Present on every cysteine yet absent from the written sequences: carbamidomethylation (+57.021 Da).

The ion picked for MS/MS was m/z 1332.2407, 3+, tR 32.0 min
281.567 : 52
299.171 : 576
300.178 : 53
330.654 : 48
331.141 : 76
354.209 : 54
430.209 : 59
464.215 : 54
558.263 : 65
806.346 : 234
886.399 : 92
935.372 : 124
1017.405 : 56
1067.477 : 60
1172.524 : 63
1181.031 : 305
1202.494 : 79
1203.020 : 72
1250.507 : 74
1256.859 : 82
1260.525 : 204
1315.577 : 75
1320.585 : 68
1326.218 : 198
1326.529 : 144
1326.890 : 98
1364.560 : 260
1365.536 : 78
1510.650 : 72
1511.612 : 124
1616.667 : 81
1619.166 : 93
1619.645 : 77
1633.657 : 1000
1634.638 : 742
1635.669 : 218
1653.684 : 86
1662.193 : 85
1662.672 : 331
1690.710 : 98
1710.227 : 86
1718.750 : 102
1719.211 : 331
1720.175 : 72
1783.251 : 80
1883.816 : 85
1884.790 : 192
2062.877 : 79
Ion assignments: y17 (1634.638), b3 (299.171), y31^2+ (1662.672), y32^2+ (1719.211), b20^2+ (1181.031), b24-17^2+ (1364.560), y10 (806.346), y24^2+ (1260.525), precursor-18^3+ (1326.218), y11 (935.372), y30^2+ (1619.166), y32-18^2+ (1710.227), y31-18^2+ (1653.684), y33^2+ (1783.251), y14 (1365.536), int QAM (331.141), b23^2+ (1315.577), y13 (1250.507), y23^2+ (1203.020), b5 (558.263), b20-17^2+ (1172.524), b4 (430.209), y20^2+ (1017.405), y4 (464.215)
Best match: VQAMQISSEKEEDDNEKRQDPGDN[Deamidated]WEEGGGGGGGMEK
Conf.: 90%
Modified residues: deamidation on N24; Calculated mass: 3993.6865 Da; Precursor error: +3.4 ppm; Intensity explained: 58%; Bonds covered: 14 of 36; Taxon: Homo sapiens; Neutral mass: 3993.700 Da; Order taken from the database: V1-A3, S8-D13, N15-K17, R18-D20, P21-D23, W25-E26, G34-K37

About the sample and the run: Organism of origin: Homo sapiens. Sample details: clinical group: rheumatoid arthritis; material: CD14+ monocytes; treatment: tocilizumab; time: 4 months; method: LC-MS/MS Q Exactive. Digestion protease: trypsin. Frag. method: HCD.